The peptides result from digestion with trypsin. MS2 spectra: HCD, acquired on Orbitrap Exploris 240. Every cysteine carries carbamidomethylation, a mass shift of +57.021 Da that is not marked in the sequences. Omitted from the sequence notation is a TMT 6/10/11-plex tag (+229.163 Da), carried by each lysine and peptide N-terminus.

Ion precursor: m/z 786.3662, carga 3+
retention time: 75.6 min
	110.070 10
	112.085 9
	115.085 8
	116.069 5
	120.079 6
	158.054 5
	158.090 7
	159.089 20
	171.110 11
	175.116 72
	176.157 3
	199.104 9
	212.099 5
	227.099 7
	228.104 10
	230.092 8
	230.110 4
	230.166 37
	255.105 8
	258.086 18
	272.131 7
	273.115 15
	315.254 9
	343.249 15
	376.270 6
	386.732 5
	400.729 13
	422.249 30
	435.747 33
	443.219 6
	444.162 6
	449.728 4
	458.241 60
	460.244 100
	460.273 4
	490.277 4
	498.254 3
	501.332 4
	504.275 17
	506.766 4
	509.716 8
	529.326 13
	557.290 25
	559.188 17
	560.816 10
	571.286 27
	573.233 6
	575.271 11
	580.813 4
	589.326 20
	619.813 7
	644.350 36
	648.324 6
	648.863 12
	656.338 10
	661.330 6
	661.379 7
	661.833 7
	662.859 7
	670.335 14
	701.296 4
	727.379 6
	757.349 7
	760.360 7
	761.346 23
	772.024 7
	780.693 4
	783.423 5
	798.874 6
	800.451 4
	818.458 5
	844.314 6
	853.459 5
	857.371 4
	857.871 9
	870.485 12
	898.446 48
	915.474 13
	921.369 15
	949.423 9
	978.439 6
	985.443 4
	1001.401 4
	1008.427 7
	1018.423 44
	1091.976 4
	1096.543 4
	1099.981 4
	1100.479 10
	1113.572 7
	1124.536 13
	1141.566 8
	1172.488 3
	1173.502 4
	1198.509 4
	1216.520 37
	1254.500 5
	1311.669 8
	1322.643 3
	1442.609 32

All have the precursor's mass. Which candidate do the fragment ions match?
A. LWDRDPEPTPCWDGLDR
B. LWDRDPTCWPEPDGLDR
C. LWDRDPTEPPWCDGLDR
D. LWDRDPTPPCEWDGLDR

Answer A: LWDRDPEPTPCWDGLDR. b and y ions that find a matching peak: 23 for A, 16 for B, 19 for C and 18 for D.

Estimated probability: 99%
Peak assignments:
| m/z | ion |
|---|---|
| 112.09 | imm(R-NH3) |
| 158.09 | y1-NH3 |
| 159.09 | imm(W) |
| 171.11 | internal GL |
| 175.12 | y1 |
| 199.10 | internal PT |
| 227.10 | internal PE |
| 230.09 | internal PC-CO |
| 230.17 | whole tag |
| 258.09 | internal PC |
| 272.13 | y2-H2O |
| 273.12 | y2-NH3 |
| 315.25 | a1 |
| 343.25 | b1 |
| 400.73 | b4++ |
| 443.22 | y4-NH3 |
| 444.16 | internal PCW |
| 449.73 | b5-NH3++ |
| 458.24 | b5++ |
| 460.24 | y4 |
| 498.25 | b6-NH3++ |
| 501.33 | a2 |
| 506.77 | b6++ |
| 509.72 | y8++ |
| 529.33 | b2 |
| 559.19 | internal PCWD |
| 571.29 | b7++ |
| 573.23 | internal WDRD |
| 575.27 | y5 |
| 619.81 | b8++ |
| 644.35 | b3 |
| 661.33 | b9-H2O++ |
| 661.83 | b9-H2O++ 13C |
| 670.34 | b9++ |
| 761.35 | y6 |
| 780.69 | prec-NH3+++ |
| 783.42 | b4-NH3 |
| 798.87 | b11++ |
| 800.45 | b4 |
| 857.37 | y14++ |
| 898.45 | b5-NH3 |
| 915.47 | b5 |
| 921.37 | y7 |
| 949.42 | b13++ |
| 1001.40 | y8-NH3 |
| 1018.42 | y8 |
| 1113.57 | a7 |
| 1124.54 | b7-NH3 |
| 1141.57 | b7 |
| 1198.51 | y10-H2O |
| 1216.52 | y10 |
| 1322.64 | b9-NH3 |
| 1442.61 | y12 |